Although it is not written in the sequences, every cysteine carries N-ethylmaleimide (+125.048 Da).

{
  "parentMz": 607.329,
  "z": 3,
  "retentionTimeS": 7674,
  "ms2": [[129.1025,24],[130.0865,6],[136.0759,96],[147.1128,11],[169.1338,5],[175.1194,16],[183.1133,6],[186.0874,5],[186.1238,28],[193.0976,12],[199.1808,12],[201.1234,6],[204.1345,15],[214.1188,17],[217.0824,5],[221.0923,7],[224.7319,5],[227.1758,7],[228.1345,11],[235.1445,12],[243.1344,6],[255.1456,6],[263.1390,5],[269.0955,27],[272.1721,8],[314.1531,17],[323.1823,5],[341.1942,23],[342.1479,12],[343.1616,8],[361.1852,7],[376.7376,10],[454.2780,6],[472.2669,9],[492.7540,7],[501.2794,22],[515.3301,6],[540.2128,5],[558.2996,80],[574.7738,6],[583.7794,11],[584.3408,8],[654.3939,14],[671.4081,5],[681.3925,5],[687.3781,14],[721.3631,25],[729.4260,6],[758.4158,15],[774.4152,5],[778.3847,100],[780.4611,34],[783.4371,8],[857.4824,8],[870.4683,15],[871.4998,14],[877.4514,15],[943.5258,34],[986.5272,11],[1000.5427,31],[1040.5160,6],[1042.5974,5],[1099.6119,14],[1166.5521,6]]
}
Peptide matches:
1. LNLKDPVYVGYGGATPR (0.99)
Modified residues: none
Calculated mass: 1818.9628 Da
Explained intensity: 56%
Bonds covered: 11 of 16
Protein: ATP-dependent RNA helicase (cg5800, Q9VX34)
Taxon: Drosophila melanogaster
Measured neutral mass: 1818.965 Da
Fragment matches: 175.1194: y1 | 272.1721: y2 | 501.2794: y5 | 558.2996: y6 | 721.3631: y7 | 361.1852: y7(2+) | 778.3847: y8 | 877.4514: y9 | 1040.5160: y10 | 228.1345: b2 | 584.3408: b5 | 681.3925: b6 | 780.4611: b7 | 943.5258: b8 | 472.2669: b8(2+) | 1042.5974: b9 | 1099.6119: b10 | 255.1456: y2-NH3 | 214.1188: y4-NH3(2+) | 186.0874: int. GGA | 193.0976: int. GY-CO | 221.0923: int. GY | 235.1445: int. VY-CO | 263.1390: int. VY | 136.0759: Imm-Y
Apparently also in the isolation window: CLSESIIHGK/2 at m/z 606.31, with 147.1128: y1 | 204.1345: y2 | 341.1942: y3 | 342.1479: b2 | 454.2780: y4 | 654.3939: y6 | 783.4371: y7 | 870.4683: y8

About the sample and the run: Sample from Drosophila melanogaster. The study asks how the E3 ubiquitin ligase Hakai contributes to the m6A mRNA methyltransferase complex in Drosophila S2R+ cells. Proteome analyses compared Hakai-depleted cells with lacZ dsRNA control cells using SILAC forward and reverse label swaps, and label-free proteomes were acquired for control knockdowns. Sample conditions: strain: S2R+; material: cells; genotype: control knockdown (lacZ dsRNA). The enzyme used for digestion was trypsin. The instrument was Q Exactive Plus, and the fragmentation method was HCD.